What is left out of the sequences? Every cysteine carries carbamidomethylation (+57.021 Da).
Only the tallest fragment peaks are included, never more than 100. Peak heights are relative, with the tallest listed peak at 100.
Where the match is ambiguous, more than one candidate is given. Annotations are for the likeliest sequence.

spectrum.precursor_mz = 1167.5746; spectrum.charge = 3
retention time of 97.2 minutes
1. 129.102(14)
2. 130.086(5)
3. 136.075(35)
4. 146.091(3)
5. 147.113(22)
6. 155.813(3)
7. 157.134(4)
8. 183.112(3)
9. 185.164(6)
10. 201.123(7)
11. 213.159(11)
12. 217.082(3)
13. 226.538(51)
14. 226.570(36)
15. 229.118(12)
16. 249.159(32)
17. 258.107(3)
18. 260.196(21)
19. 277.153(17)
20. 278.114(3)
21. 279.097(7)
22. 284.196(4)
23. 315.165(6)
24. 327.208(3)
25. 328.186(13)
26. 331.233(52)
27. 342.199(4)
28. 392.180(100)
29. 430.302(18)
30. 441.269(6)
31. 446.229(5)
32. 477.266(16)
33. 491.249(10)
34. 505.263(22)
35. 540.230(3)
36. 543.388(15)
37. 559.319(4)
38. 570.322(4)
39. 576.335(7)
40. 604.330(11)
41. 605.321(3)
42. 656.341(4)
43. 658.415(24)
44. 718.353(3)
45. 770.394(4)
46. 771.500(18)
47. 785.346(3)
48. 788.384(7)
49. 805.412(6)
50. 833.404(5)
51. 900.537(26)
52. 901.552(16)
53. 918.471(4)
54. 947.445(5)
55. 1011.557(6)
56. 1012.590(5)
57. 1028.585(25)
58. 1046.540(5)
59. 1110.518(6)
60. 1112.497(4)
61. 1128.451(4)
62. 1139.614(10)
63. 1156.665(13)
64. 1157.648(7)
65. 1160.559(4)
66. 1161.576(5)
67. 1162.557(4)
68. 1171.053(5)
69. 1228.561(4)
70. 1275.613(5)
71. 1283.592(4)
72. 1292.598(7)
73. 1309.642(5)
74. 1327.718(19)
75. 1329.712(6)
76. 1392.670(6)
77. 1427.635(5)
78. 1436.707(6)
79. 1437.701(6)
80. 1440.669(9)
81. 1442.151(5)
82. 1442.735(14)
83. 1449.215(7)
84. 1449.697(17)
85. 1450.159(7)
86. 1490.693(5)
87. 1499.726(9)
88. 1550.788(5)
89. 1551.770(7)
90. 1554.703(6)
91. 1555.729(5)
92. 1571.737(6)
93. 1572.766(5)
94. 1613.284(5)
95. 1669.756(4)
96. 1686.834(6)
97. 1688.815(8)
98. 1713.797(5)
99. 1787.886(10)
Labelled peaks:
392.180	b_3
331.233	y_3
136.075	immonium Y
249.159	a_2
900.537	y_8
1028.585	y_9
658.415	y_6
505.263	b_4
147.113	y_1
260.196	y_2
1327.718	y_12
771.500	y_7
430.302	y_4
277.153	b_2
543.388	y_5
1442.735	y_13
129.102	y_1-H2O
328.186	internal DLV
1156.665	y_10
229.118	internal DL
604.330	b_5
213.159	internal LV
491.249	internal YDLV
1139.614	y_10-NH3
1787.886	y_16
1440.669	y_25-NH3^2
201.123	internal SL
1292.598	b_22-NH3^2
279.097	internal YD
576.335	a_5
1449.215	y_25^2
788.384	b_7-NH3
805.412	b_7
1011.557	y_9-NH3
441.269	internal IDLV
315.165	internal NSL
1686.834	y_15
185.164	internal LV-CO
1161.576	b_10
1550.788	b_13
130.086	y_1-NH3
1046.540	b_9
1228.561	b_21-NH3^2
1283.592	y_22-NH3^2
284.196	internal LVA
570.322	y_10-NH3^2
342.199	internal IDL
217.082	internal TD
258.107	internal QE
278.114	internal NY
183.112	internal SL-H2O
Peptide call: LYDLVNSLQDKFNYTDEDGNQQEIDLVALK - firm
Mods: none | Formula: C154H238N38O55 | Theoretical neutral mass: 3499.6995 Da | Bond coverage: 22 of 29 | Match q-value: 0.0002 | Protein: S-layer protein (Ferpe_1923, H9UEM9) | Protein positions: 116-145 | Organism: Fervidobacterium pennivorans | Precursor neutral mass: 3499.702 Da | Stretches of unproven order: L1-Y2, N6-S7, L8-Q9, K11-N13, D16-E17, G19-N20

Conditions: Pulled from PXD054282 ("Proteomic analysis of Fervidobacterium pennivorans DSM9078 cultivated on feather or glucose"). The analysed material came from Fervidobacterium pennivorans DSM 9078. Sample conditions: strain: DSM 9078; genome: CP003260. enzyme=trypsin. Instrument used: Orbitrap Exploris 480.